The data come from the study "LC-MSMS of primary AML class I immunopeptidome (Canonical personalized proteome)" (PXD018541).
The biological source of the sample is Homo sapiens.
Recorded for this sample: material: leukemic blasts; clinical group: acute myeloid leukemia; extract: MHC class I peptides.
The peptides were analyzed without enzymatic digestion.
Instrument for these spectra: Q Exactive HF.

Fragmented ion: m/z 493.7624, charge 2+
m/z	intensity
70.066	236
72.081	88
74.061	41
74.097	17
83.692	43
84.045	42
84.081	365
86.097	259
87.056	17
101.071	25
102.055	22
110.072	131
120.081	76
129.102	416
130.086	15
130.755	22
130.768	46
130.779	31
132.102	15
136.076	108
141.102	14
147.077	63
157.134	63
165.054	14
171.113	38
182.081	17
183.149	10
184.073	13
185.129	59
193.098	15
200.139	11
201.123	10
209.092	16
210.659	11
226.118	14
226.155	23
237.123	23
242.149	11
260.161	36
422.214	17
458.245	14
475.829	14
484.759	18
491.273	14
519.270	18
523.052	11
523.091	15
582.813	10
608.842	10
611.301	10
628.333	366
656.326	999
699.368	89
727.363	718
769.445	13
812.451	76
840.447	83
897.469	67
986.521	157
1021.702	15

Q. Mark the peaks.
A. 147.077 = y2 +GA; 260.161 = y3 +L; 209.092 = b2 +[Gln->pyro-Glu]-QP; 422.214 = b4 +RG; 519.270 = b5 +P; 656.326 = b6 +H; 727.363 = b7 +A; 840.447 = b8 +L; 897.469 = b9 +G; 242.149 = y3-H2O; 84.045 = a1; 491.273 = a5; 628.333 = a6; 699.368 = a7; 812.451 = a8; 484.759 = precursor-H2O(2+); 986.521 = precursor; 157.134 = internal-AL-CO; 171.113 = internal-LG; 185.129 = internal-AL; 70.066 = immonium P; 86.097 = immonium L/I; 101.071 = immonium Q; 110.072 = immonium H

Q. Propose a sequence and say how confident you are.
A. [Gln->pyro-Glu]-QPRGPHALGA (99%)

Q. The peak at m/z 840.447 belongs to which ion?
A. The peak at m/z 840.447 is the ion b8, which here means the first 8 residues (QPRGPHAL), charge 1+.

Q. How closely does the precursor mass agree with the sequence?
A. Against the calculated m/z of 493.7620, the error is +0.9 ppm.

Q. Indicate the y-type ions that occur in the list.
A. y2 and y3.

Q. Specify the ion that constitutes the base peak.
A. The identity of the m/z 656.326 peak is b6: the first 6 residues (QPRGPH), charge 1+.